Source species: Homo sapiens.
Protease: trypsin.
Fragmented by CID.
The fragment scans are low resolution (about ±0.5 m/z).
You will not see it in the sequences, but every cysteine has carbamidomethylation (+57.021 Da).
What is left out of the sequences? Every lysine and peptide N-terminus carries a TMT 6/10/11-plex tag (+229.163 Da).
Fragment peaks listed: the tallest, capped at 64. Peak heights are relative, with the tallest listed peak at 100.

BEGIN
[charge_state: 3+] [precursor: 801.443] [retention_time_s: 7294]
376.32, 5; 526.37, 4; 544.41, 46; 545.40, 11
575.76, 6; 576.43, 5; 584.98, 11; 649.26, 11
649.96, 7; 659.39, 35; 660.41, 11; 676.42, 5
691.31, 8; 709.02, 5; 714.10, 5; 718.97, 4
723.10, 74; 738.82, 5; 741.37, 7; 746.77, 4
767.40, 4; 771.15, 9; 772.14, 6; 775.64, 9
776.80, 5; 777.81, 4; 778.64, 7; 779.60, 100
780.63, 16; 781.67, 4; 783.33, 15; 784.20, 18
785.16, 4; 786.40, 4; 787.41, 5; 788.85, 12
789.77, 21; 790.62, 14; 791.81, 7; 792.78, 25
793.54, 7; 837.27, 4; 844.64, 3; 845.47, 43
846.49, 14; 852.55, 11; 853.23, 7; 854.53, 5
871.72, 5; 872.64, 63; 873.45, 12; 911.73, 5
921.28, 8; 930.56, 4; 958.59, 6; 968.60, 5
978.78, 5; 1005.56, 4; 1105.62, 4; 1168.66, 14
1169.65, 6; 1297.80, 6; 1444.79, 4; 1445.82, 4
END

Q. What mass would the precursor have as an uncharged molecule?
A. 2401.307 Da, where the mass equals 3 times (m/z − 1.00728).

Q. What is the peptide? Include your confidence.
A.
* ANPTQLNTVEFLWDPAK: 0.99

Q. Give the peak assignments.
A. 376.32 (y1), 544.41 (y3), 545.40 (y3+i), 584.98 (b9^2), 649.26 (b10^2), 659.39 (y4), 660.41 (y4+i), 723.10 (b11^2), 741.37 (b5), 779.60 (b12^2), 845.47 (y5), 846.49 (y5+i), 854.53 (b6), 872.64 (b13^2), 921.28 (b14-H2O^2), 958.59 (y6), 968.60 (b7), 978.78 (b15^2), 1105.62 (y7), 1168.66 (b9), 1169.65 (b9+i), 1297.80 (b10), 1444.79 (b11), 1445.82 (b11+i)

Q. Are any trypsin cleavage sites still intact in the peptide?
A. Missed sites: 0.

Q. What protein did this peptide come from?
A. Alpha-globin transcription factor CP2 (TFCP2, Q12800), residues 165 to 181.

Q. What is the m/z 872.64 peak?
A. m/z 872.64 is due to b13^2, that is, the first 13 residues (ANPTQLNTVEFLW), charge 2+.